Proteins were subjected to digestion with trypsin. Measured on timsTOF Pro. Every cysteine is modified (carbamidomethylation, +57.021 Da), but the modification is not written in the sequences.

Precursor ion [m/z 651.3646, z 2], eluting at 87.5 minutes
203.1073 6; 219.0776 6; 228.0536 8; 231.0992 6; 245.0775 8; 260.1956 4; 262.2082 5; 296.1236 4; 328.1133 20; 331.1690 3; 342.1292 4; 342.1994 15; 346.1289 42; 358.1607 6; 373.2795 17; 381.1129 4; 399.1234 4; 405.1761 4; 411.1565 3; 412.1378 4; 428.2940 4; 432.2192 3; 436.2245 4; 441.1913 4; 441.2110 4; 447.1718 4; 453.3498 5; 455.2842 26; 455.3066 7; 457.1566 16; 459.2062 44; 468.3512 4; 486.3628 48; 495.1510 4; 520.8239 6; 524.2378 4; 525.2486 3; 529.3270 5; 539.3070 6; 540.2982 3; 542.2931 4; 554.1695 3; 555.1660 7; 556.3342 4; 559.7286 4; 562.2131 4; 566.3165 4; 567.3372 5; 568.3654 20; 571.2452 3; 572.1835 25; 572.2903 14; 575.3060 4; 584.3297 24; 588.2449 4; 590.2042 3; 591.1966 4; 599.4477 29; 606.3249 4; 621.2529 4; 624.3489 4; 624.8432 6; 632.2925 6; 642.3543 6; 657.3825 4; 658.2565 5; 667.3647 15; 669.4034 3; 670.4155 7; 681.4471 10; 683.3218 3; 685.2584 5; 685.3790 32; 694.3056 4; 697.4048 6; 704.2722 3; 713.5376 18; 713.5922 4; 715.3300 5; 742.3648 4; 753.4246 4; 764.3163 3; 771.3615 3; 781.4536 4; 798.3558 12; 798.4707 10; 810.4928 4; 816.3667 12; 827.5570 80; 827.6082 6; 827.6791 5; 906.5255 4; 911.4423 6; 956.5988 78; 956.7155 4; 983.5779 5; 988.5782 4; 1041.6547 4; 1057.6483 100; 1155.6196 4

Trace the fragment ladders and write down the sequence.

Precursor neutral mass is 1300.715 Da (m/z 651.3646, charge state 2+).

y fragments, read from the C-terminus, starting with one water and one proton (19.018):
y2 260.1956: +241.1778 = possibly K + L/I
y3 373.2795: +113.0839 = L/I
y4 486.3628: +113.0833 = L/I
y5 599.4477: +113.0849 = L/I
y7 827.5570: +228.1093 = possibly D + L/I, or E + V, or M + P
y8 956.5988: +129.0418 = E
y9 1057.6483: +101.0495 = T
From the final y ion to the whole peptide (MH+): 244.07 = possibly D + E, or M(+15.99) + P

Here is the b series, read from the N-terminus and starting from a proton (1.007):
b2 245.0775: +244.0702 = possibly D + E, or M(+15.99) + P
b3 346.1289: +101.0514 = T
b? 816.3667: +470.2378 = a gap of unknown composition
b? 1155.6196: +339.2529 = a gap of unknown composition
Taking water and the last b ion from MH+ leaves 128.09 = K

Given the precursor mass, the b ion at 1155.6196 and the y ion at 260.1956 break bonds that are 113.09 apart: L/I

Partial sequence: (244.0702 Da)TE(228.1093 Da)LLLLK. Leu and Ile weigh the same, so both are written L.

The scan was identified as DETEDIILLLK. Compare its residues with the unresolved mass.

The gap of 244.0702 is DE, calculated 244.070.
The gap of 228.1093 is DI, calculated 228.111.
Peptide mass: 1300.713 Da (calculated).

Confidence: 0.99
Peaks accounted for:
mz,ion
231.0992,internal-ET
245.0775,b2
260.1956,y2
328.1133,b3-H2O
342.1994,internal-DII
346.1289,b3
358.1607,internal-EDI
373.2795,y3
455.2842,internal-DIIL
457.1566,b4-H2O
459.2062,internal-TEDI
468.3512,y4-H2O
486.3628,y4
529.3270,y9²⁺
572.1835,b5-H2O
599.4477,y5
642.3543,p-H2O²⁺
685.2584,b6-H2O
798.3558,b7-H2O
816.3667,b7
827.5570,y7
911.4423,b8-H2O
956.5988,y8
1057.6483,y9
1155.6196,b10